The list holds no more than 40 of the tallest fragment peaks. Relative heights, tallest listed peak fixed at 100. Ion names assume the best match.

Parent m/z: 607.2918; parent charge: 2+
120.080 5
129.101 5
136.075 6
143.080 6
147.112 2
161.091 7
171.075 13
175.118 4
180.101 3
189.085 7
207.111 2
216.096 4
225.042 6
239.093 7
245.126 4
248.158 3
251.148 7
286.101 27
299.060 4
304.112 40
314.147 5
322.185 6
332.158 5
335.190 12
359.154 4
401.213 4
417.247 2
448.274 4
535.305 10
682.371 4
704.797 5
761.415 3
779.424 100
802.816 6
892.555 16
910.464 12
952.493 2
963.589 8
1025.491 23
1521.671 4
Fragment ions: y1 147.112, y2 248.158, y3 335.190, y4 448.274, y5 535.305, y6 682.371, y7 779.424, y8 910.464, y9 1025.491, b2 189.085, b3 304.112, y1-18 129.101, y7-18 761.415, b2-18 171.075, b3-18 286.101, a2 161.091, int(PF) 245.126, int(PFS-18) 314.147, int(PFS) 332.158, F immonium 120.080
Candidate peptides:
1. STDMPFSISTK: 99%
Chemical formula: C52H84N12O19S
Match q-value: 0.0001
Neutral mass: 1212.569 Da
Order not fixed by the main ion series: S1-T2

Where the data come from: This one is from Arabidopsis thaliana. Sample details: strain: Col-0; extract: anti-YFP co-immunoprecipitate. Digestion enzyme: trypsin. Acquisition was done on Q Exactive. The peak lists were processed by MaxQuant, which moves fragments of known charge to their 1+ m/z.